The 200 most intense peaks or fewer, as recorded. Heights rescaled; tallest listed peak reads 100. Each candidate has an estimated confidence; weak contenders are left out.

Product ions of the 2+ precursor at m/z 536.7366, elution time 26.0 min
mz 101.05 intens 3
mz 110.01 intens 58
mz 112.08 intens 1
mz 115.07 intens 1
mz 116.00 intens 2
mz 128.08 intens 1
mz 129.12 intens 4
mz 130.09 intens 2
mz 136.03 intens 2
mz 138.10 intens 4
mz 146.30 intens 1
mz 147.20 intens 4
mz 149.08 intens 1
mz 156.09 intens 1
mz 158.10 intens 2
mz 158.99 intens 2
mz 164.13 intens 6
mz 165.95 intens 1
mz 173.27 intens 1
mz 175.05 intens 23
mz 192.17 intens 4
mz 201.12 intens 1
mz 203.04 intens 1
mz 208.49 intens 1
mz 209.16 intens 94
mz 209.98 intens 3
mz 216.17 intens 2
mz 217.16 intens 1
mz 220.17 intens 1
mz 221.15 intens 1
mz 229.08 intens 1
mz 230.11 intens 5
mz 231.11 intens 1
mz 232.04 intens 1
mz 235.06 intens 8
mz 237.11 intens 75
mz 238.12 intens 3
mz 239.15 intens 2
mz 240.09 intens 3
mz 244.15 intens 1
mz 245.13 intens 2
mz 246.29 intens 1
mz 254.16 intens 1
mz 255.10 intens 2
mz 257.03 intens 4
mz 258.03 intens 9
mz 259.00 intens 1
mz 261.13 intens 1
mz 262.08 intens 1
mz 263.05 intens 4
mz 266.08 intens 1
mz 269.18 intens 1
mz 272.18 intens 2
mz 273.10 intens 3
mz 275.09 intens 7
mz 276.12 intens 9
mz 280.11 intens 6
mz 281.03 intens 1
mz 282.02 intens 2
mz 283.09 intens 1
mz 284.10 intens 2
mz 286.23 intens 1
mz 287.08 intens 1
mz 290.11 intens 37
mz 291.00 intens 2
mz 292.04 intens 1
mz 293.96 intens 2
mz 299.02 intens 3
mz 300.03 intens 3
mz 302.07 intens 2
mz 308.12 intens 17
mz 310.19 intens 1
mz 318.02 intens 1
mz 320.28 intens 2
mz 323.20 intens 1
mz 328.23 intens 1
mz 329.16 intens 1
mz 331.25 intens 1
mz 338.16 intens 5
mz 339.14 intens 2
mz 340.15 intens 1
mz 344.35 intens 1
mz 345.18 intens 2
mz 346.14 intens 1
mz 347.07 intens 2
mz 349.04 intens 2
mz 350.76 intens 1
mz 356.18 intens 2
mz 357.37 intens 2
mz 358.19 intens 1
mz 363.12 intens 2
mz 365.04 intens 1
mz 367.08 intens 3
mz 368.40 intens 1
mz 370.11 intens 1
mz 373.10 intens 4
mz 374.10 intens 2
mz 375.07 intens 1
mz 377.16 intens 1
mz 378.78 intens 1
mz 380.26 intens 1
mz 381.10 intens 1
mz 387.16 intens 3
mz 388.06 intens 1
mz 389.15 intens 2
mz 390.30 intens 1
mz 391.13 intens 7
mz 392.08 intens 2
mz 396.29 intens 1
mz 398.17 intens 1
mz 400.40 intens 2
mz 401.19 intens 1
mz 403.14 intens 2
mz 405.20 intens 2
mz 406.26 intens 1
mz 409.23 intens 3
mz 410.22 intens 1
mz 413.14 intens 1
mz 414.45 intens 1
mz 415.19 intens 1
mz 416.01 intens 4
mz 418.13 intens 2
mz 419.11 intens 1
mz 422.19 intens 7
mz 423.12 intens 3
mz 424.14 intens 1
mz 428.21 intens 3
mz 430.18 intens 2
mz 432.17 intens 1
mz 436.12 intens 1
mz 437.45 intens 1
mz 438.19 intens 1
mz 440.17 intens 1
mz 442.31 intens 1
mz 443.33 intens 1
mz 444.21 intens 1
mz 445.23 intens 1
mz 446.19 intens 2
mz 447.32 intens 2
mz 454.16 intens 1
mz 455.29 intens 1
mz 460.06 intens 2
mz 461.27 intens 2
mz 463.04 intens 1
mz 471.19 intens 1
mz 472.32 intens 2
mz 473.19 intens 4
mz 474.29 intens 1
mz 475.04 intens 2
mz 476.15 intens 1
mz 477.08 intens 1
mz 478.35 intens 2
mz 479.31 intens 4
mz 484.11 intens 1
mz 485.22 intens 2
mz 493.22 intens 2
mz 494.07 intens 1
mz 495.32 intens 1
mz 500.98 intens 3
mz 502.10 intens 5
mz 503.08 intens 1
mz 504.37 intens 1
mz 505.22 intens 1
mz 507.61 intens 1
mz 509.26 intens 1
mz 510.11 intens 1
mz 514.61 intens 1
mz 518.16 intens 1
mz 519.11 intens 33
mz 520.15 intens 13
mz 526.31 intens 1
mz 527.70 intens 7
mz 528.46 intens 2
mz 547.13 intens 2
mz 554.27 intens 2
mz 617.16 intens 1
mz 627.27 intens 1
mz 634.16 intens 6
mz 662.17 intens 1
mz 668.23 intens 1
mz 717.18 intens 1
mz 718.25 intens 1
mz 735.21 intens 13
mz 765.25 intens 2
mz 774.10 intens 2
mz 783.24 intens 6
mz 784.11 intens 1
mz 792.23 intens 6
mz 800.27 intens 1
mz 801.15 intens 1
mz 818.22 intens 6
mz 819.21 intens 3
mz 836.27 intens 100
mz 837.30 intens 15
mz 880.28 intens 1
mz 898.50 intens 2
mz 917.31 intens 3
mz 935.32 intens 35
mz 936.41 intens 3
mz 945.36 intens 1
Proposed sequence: HVTTDNDDR (confidence 99%)
Molecular formula: C41H65N15O19
Theoretical neutral mass: 1071.4581 Da
Matched intensity: 54%
Bonds covered: 8 of 8
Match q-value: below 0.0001
Protein match: Uncharacterized protein (SPN3US_0176, G5DER9)
Position in protein: 55-63
Taxon: Salmonella phage
Precursor neutral mass: 1071.459 Da
Residues the ladder does not order: none
What each peak is:
ion	m/z
y(1)+	175.05
a(2)+	209.16
b(2)+	237.11
y(2)-NH3+	273.10
y(2)+	290.11
b(3)+	338.16
y(3)-H2O+	387.16
y(3)+	405.20
y(4)-NH3+	502.10
y(4)-NH3+ M+1	503.08
y(4)+	519.11
y(4)+ M+1	520.15
y(5)+	634.16
y(6)+	735.21
b(7)+	783.24
b(7)+ M+1	784.11
y(7)-H2O+	818.22
y(7)+	836.27
y(7)+ M+1	837.30
y(8)-H2O+	917.31
y(8)+	935.32
y(8)+ M+1	936.41

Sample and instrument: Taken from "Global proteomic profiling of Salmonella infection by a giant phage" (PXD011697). The biological material was derived from Salmonella phage SPN3US. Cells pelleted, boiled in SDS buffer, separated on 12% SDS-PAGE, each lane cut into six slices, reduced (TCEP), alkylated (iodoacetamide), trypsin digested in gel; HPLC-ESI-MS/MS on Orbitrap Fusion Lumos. The sample: material: cells; medium: M9CA medium with glucose. The digesting enzyme was trypsin. Acquisition instrument: Orbitrap Fusion Lumos. Fragment tolerance: 0.5 m/z.